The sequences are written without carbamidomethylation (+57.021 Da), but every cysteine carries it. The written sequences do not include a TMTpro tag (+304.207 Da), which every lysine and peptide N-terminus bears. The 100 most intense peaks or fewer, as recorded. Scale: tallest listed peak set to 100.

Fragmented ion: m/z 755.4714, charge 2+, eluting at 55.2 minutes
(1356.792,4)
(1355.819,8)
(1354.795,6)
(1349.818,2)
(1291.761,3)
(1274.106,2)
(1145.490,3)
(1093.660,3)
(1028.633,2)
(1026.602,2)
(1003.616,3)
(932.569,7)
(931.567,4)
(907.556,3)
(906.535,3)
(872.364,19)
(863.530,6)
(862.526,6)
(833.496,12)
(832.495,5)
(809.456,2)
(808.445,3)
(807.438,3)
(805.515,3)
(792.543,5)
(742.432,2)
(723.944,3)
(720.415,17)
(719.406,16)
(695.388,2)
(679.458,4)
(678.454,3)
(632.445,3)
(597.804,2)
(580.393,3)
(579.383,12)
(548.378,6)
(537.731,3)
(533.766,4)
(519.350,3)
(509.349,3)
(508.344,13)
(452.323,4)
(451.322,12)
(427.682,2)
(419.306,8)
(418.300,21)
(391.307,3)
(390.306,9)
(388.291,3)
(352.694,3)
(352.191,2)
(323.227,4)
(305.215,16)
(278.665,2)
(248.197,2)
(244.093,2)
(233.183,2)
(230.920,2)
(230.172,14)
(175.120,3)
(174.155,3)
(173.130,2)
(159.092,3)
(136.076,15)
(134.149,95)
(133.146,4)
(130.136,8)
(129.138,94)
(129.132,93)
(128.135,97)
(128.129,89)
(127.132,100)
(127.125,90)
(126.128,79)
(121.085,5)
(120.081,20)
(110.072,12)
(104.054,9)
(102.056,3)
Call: LWDLVAGK
How sure: secure
Modifications: only the fixed ones; Monoisotopic mass: 1508.9212 Da; Mass error: +4.7 ppm; Explained intensity: 76%; Bonds covered: 6 of 7; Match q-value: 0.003; Source protein: Pleiotropic regulator 1 (Plrg1, Q922V4); Protein positions: 355-362; Protein's organism: Mus musculus; Observed mass: 1508.928 Da; Residues the ladder does not order: W2-D3
Assignments: y1 +K 451.322, y2 +G 508.344, y3 +A 579.383, y4 +V 678.454, b1 +L 418.300, b3 +WD 719.406, b4 +L 832.495, b5 +V 931.567, a1 390.306, Imm-W 159.092, intact tag 305.215, reporter ion 126.128, reporter ion 127.125, reporter ion 127.132, reporter ion 128.129, reporter ion 128.135, reporter ion 129.132, reporter ion 129.138, reporter ion 130.136, reporter ion 133.146, reporter ion 134.149, a1 M+1 391.307, b1 M+1 419.306, y1 M+1 452.323, y2 M+1 509.349

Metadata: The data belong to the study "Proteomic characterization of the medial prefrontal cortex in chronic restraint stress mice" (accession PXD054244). The sample is from Mus musculus. Sample conditions: material: medial prefrontal cortex. Digestion of the proteins employed trypsin. What were the spectra measured on? Orbitrap Fusion Lumos.